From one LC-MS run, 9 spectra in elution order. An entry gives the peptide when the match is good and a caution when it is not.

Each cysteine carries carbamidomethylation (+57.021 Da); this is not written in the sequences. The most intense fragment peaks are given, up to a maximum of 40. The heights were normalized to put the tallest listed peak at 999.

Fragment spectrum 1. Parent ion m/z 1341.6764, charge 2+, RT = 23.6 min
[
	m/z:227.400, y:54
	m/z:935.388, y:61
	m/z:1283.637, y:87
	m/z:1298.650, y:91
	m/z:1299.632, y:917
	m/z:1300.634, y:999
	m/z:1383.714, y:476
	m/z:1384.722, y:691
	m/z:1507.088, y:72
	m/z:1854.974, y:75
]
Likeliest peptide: AALDDQDKVQSQLSMAEAVLREHK
Assignment confidence: 0.60
Also possible: none
Fragment assignments:
y12: 1383.714
b12: 1299.632
b12 M+1: 1300.634
y12 M+1: 1384.722

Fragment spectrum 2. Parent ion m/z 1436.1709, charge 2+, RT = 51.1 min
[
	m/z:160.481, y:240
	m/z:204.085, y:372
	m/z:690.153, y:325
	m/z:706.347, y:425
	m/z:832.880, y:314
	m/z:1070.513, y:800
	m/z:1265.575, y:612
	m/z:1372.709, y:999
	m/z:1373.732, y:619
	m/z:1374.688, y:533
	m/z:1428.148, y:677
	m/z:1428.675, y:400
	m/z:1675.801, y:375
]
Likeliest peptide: DLLPSGSRDEPPPASQSTSQDCSQALK
Assignment confidence: 0.60
Also possible: none
Fragment assignments:
y6: 706.347
y24++: 1265.575
b10: 1070.513

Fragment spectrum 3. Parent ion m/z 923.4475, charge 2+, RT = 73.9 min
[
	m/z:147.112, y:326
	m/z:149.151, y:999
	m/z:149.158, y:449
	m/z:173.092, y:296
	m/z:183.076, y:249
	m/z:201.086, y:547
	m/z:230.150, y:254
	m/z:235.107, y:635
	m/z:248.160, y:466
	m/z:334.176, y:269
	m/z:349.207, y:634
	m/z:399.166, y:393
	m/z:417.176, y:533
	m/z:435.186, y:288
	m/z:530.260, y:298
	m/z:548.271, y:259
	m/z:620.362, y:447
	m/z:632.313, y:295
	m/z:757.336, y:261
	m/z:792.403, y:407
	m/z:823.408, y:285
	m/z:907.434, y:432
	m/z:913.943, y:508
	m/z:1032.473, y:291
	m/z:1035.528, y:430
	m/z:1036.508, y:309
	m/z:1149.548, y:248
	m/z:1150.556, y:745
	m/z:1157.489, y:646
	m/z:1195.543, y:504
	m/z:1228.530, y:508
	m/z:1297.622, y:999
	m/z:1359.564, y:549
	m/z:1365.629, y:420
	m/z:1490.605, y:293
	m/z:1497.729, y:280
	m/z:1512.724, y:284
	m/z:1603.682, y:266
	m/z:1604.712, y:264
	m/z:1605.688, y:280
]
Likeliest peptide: YAVFGLGNSAYASHFNK
Assignment confidence: 0.90
Also possible: none
Formula: C86H120N22O24
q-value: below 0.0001
Fragment assignments:
y1: 147.112
y5: 632.313
y11: 1195.543
y14: 1512.724
b2: 235.107
b3: 334.176
Further peaks fit a co-eluting peptide: EAFSLFDKDGDGTITTK (2+), giving b2 201.086, y2 248.160, y3 349.207, b4 435.186, b5 548.271, y6 620.362, y8 792.403, y9 907.434, y10 1035.528, y11 1150.556, y12 1297.622, y14 1497.729

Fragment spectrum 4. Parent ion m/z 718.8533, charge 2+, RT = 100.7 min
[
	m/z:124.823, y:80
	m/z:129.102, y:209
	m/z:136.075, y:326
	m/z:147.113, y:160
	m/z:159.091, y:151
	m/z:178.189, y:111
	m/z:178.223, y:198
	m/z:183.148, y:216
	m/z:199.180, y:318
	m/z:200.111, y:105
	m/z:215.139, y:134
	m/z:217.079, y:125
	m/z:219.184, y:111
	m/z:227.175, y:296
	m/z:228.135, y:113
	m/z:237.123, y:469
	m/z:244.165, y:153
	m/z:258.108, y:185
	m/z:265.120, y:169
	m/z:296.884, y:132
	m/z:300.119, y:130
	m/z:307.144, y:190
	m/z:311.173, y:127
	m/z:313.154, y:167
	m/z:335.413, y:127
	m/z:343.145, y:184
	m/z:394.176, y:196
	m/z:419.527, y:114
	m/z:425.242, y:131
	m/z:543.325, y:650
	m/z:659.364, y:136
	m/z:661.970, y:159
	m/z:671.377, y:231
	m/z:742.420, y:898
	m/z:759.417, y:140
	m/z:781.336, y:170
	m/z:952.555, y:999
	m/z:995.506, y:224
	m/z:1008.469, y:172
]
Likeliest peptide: MPNVFQNLVSCK
Assignment confidence: 0.90
Also possible: none
Formula: C62H101N17O18S2
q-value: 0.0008
Fragment assignments:
y1: 147.113
y2: 307.144
y3: 394.176
y8: 995.506
b3: 343.145
y1-H2O: 129.102

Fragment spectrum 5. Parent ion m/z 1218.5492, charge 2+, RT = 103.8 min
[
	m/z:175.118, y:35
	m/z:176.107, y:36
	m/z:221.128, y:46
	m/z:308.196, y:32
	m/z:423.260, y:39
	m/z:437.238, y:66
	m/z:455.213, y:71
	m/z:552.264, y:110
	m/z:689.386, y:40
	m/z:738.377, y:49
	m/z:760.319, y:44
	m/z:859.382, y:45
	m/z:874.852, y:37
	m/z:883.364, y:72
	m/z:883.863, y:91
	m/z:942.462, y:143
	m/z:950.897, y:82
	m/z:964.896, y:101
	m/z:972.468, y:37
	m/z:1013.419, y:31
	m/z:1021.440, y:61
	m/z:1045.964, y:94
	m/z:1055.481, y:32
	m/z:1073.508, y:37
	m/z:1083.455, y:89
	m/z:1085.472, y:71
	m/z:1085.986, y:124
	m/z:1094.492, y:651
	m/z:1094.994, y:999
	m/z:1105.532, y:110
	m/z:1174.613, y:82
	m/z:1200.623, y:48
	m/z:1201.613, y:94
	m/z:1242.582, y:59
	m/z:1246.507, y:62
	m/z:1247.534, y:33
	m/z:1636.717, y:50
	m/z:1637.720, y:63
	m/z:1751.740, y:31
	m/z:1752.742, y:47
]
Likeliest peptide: FTPPLEDSCFHYGFNSNYLK
Assignment confidence: 0.90
Also possible: none
Formula: C113H154N26O33S
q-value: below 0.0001
Fragment assignments:
y3: 423.260
y6: 738.377
y8: 942.462
y9: 1105.532
y10: 1242.582
y13: 1636.717
y14: 1751.740
y17++: 1045.964
y18++: 1094.492
y18-H2O++: 1085.472
y18-NH3++: 1085.986
a2: 221.128
int PPL: 308.196
int PPLE: 437.238
int PLED: 455.213
int PPLED: 552.264
y18++ M+1: 1094.994
y13 M+1: 1637.720
y14 M+1: 1752.742

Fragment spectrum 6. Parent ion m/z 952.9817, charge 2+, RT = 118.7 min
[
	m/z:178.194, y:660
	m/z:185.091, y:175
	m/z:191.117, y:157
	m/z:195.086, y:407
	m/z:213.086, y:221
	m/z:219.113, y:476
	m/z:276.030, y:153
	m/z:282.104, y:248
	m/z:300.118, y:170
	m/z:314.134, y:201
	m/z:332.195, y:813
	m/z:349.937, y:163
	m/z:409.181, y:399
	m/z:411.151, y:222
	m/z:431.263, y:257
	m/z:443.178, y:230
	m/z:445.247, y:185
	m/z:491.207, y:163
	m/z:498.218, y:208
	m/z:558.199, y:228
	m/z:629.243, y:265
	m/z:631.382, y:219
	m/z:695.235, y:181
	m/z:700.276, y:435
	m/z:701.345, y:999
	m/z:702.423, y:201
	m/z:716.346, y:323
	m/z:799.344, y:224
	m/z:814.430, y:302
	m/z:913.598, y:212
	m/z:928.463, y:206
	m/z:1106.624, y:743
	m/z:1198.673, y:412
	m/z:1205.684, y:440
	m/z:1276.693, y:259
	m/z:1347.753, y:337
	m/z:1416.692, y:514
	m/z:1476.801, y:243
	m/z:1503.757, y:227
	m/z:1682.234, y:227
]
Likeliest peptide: DPSEEAAVLQYASLVGQK
Assignment confidence: 0.99
Also possible: none
Formula: C83H133N21O30
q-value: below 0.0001
Fragment assignments:
y3: 332.195
y4: 431.263
y6: 631.382
y7: 702.423
y10: 1106.624
y11: 1205.684
y13: 1347.753
y14: 1476.801
b2: 213.086
b3: 300.118
b5: 558.199
b6: 629.243
b7: 700.276
b8: 799.344
b3-H2O: 282.104
b4-H2O: 411.151
a2: 185.091
int PSE: 314.134
int PSEE: 443.178

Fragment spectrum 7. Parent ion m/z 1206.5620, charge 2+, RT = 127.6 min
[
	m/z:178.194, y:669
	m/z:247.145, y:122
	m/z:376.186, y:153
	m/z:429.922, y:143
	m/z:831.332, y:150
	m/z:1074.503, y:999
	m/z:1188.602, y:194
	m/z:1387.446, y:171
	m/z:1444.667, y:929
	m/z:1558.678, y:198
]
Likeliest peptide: VFEYMALNPCIPLSGGCCVPK
Assignment confidence: 0.60
Also possible: none
Fragment assignments:
y10: 1074.503
y13: 1444.667
b2: 247.145
b3: 376.186

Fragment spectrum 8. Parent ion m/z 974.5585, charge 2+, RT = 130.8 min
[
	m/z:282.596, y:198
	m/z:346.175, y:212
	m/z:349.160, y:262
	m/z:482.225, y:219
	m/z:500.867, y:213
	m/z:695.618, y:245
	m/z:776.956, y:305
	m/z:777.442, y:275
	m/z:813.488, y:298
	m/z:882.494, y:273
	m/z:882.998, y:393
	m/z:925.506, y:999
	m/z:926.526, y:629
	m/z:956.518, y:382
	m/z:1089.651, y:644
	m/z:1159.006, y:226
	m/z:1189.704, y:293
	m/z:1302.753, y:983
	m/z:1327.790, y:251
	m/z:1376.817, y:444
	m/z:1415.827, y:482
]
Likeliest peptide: IAPNHLNVYINLANLIR
Assignment confidence: 0.90
Also possible: none
Formula: C89H146N26O23
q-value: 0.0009
Fragment assignments:
y7: 813.488
y9: 1089.651
y11: 1302.753
y12: 1415.827
y13++: 776.956
y15++: 882.494
int PNH: 349.160
y15++ M+1: 882.998

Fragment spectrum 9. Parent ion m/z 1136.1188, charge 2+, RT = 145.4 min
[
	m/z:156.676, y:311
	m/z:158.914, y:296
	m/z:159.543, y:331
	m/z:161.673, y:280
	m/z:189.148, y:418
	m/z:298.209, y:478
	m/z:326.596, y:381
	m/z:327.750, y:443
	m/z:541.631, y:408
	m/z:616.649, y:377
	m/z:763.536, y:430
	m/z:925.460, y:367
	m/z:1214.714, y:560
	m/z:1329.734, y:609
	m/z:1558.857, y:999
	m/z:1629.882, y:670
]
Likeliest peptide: ALLASWATQDSATLDALLAALR
Assignment confidence: 0.60
Also possible: none
Fragment assignments:
y12: 1214.714
y13: 1329.734
y15: 1558.857
y16: 1629.882
b3: 298.209
b9-NH3: 925.460

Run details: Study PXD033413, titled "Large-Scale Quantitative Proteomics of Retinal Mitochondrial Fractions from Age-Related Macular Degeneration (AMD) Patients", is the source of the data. Sample species: Homo sapiens. For digestion, trypsin was used. The spectra were recorded on Orbitrap Fusion Lumos.